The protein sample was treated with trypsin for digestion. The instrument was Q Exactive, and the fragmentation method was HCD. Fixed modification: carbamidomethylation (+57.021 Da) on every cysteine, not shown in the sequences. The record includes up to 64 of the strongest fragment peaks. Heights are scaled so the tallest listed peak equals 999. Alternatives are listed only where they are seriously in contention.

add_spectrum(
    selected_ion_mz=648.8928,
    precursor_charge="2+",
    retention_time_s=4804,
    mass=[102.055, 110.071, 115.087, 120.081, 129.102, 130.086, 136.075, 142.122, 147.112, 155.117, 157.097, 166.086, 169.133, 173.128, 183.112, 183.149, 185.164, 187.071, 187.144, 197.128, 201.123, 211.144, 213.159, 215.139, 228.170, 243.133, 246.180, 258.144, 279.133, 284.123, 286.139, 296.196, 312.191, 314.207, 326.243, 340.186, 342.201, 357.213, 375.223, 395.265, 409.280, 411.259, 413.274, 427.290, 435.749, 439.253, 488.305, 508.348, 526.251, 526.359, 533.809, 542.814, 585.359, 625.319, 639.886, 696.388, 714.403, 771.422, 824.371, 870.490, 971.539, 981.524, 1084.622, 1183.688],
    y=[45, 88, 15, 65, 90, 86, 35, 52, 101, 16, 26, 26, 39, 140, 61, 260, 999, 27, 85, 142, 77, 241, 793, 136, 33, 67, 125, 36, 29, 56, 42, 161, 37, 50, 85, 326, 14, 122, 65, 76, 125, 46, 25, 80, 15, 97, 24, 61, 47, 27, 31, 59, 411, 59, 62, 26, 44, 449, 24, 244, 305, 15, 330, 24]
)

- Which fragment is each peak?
  y1 at 147.112, y2 at 246.180, y3 at 375.223, y4 at 488.305, y5 at 585.359, y6 at 714.403, y7 at 771.422, y8 at 870.490, y8 2+ at 435.749, y9 at 971.539, y10 at 1084.622, y10 2+ at 542.814, y11 at 1183.688, b2 at 213.159, b3 at 326.243, b4 at 427.290, b5 at 526.359, y1-H2O at 129.102, y1-NH3 at 130.086, y2-H2O at 228.170, y3-H2O at 357.213, y6-H2O at 696.388, y10-H2O 2+ at 533.809, b4-H2O at 409.280, b5-H2O at 508.348, a2 at 185.164, parent-H2O 2+ at 639.886, VG internal at 157.097, TV-CO internal at 173.128, TV-H2O internal at 183.112, PL-CO internal at 183.149, GE internal at 187.071, LT-CO internal at 187.144, LT-H2O internal at 197.128, TV internal at 201.123, PL internal at 211.144, LT internal at 215.139, LE internal at 243.133, TVG internal at 258.144, GEP internal at 284.123, VGE internal at 286.139, VLT-H2O internal at 296.196, VLT internal at 314.207, EPL internal at 340.186, LEV internal at 342.201, VLTV internal at 413.274, PLEV internal at 439.253, imm. E at 102.055

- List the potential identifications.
  IVLTVGEPLEVK
Confidence: secure, 99%

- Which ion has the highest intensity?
  At m/z 185.164 the ion is a2, which denotes the first 2 residues (IV), charge 1+, minus CO.

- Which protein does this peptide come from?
  UNC-52/Perlecan, putative (Bm8494, A0A4E9FES7), residues 2083 to 2094 (not unique: other genes encoding it, 1).

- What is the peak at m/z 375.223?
  The peak at m/z 375.223 is y3: the last 3 residues (EVK), charge 1+.

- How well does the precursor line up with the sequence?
  Against the calculated m/z of 648.8923, the error is +0.8 ppm.